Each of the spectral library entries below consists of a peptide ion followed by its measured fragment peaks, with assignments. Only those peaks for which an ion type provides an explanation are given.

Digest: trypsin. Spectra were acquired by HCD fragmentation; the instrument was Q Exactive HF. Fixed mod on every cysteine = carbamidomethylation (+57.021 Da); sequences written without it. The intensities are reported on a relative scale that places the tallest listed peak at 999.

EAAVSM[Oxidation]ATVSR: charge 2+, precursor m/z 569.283
- (143.118,145) int. AV-CO
- (171.111,65) int. AV
- (173.093,139) a2
- (175.119,64) y1
- (183.077,84) b2-H2O
- (201.086,277) b2
- (254.117,110) b3-H2O
- (262.151,218) y2
- (272.124,391) b3
- (353.184,134) b4-H2O
- (384.190,78) y7(2+)
- (462.268,170) y4
- (533.303,326) y5
- (680.341,159) y6
- (703.374,420) y7-CH4SO
- (767.374,999) y7
- (802.438,151) y8-CH4SO
- (866.439,176) y8
- (937.476,78) y9
Match confidence: 0.99